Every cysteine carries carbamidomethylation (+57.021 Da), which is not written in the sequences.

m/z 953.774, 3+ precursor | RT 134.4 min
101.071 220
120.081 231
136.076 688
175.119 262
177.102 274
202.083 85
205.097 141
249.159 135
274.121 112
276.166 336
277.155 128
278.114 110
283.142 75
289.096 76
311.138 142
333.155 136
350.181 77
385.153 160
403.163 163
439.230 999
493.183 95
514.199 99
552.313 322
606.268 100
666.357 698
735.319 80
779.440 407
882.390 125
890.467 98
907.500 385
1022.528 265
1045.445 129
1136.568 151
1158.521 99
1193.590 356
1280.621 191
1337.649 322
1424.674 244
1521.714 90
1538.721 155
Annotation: y1 at 175.119, y2 at 276.166, y3 at 439.230, y4 at 552.313, y5 at 666.357, y6 at 779.440, y7 at 907.500, y8 at 1022.528, y9 at 1136.568, y10 at 1193.590, y11 at 1280.621, y12 at 1337.649, y13 at 1424.674, y14 at 1538.721, b2 at 205.097, b3 at 333.155, b4 at 493.183, b5 at 606.268, b6 at 735.319, b7 at 882.390, b8 at 1045.445, b9 at 1158.521, y7-NH3 at 890.467, a2 at 177.102, NS internal at 202.083, YL-CO internal at 249.159, CL internal at 274.121, YL internal at 277.155, YN internal at 278.114, FY-CO internal at 283.142, QC internal at 289.096, FY internal at 311.138, CLE-H2O internal at 385.153, CLE internal at 403.163, immonium Q at 101.071, immonium F at 120.081, immonium Y at 136.076
Plausible peptides:
- GFQCLEFYLYNSGSGNDQLNIYTR 99%
Elemental formula: C127H183N33O41S; Theoretical neutral mass: 2858.2970 Da; Bond coverage: 22 of 23; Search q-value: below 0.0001; Protein match: Meprin A subunit beta (Mep1b, Q61847); Protein's organism: Mus musculus; Neutral mass: 2858.300 Da

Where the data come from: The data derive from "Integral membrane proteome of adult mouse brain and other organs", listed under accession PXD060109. organism=Mus musculus. Recorded for this sample: genotype: wild type; material: kidney; extract: integral membrane fraction (carbonate-extracted); time: adult. Enzyme used for proteolysis: trypsin.